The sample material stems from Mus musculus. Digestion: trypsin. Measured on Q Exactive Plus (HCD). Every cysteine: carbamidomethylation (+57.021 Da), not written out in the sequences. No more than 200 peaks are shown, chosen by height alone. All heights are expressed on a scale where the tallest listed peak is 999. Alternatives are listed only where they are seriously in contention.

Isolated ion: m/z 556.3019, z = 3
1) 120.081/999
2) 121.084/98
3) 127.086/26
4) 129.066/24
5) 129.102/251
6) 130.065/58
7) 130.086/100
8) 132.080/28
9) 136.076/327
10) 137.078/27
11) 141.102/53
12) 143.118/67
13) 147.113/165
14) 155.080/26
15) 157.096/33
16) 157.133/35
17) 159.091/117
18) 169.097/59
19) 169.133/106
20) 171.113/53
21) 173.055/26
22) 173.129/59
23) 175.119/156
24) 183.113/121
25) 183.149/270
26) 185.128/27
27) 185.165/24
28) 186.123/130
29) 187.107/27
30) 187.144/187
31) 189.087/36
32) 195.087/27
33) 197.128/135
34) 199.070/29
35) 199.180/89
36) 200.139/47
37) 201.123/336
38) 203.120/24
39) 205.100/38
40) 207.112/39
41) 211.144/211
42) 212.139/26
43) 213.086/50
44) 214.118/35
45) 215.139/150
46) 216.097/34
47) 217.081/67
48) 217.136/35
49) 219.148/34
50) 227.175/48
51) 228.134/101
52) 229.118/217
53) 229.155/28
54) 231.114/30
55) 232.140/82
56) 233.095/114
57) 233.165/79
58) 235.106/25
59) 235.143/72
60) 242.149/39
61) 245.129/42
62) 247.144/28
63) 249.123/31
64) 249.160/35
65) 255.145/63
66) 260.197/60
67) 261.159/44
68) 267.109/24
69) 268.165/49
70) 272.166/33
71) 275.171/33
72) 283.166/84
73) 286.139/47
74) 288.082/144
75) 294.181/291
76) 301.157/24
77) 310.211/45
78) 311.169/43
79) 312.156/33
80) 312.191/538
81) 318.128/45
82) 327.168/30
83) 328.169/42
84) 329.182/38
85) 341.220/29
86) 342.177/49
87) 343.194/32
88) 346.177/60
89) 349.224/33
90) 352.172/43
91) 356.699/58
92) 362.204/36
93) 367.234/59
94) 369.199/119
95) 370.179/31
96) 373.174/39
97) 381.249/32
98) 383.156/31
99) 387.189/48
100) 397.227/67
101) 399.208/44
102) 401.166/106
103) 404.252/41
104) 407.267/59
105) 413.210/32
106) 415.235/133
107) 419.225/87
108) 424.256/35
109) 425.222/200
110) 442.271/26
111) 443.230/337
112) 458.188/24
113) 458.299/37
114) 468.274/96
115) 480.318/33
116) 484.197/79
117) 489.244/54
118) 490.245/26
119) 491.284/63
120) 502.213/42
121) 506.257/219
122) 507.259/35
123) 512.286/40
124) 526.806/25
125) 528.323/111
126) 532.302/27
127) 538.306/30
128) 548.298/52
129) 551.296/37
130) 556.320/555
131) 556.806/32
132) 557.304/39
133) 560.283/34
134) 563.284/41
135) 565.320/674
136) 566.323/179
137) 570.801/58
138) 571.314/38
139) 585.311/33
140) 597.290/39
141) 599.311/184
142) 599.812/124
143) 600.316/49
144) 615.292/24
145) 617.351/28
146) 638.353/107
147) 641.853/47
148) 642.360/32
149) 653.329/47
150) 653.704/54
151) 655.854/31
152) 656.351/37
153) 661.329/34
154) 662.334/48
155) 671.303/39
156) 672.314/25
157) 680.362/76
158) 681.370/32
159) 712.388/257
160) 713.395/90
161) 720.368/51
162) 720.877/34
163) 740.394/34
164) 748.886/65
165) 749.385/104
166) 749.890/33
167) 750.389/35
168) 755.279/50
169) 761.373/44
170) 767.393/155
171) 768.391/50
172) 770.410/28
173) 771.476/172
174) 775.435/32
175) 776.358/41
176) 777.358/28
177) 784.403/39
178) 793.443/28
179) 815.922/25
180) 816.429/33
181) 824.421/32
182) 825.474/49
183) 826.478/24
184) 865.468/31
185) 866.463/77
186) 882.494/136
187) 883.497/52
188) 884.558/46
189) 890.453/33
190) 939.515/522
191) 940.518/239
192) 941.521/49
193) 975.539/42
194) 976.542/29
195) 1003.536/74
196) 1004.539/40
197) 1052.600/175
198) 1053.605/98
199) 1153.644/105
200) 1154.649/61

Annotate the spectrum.
mz,ion
175.119,y1
232.140,y2
369.199,y3
565.320,y5
283.166,y5²⁺
712.388,y6
356.699,y6²⁺
825.474,y7
882.494,y8
939.515,y9
1052.600,y10
526.806,y10²⁺
1153.644,y11
229.118,b2
286.139,b3
401.166,b4
615.292,b6
352.172,y3-NH3
548.298,y5-NH3
865.468,y8-NH3
383.156,b4-H2O
597.290,b6-H2O
767.393,b8-H2O
824.421,b9-H2O
201.123,a2
373.174,a4
228.134,LGG internal
288.082,DGD internal
329.182,TLGG internal
341.220,LGGL internal
387.189,GDIT internal
415.235,GLFP internal
120.081,Imm-F
121.084,Imm-F iso1
566.323,y5 iso1
713.395,y6 iso1
768.391,b8-H2O iso1
826.478,y7 iso1
883.497,y8 iso1
940.518,y9 iso1
941.521,y9 iso2
1053.605,y10 iso1
1154.649,y11 iso1

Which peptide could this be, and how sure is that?
IDGDITLGGLFPVHGR (near certain)

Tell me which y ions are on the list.
y1, y2, y3, y5, y6, y7, y8, y9, y10 and y11.

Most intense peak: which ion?
m/z 120.081 corresponds to Imm-F, i.e. the immonium ion of phenylalanine.

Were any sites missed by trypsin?
None present.

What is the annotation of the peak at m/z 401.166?
Assignment for m/z 401.166: b4, i.e. the first 4 residues (IDGD), charge 1+.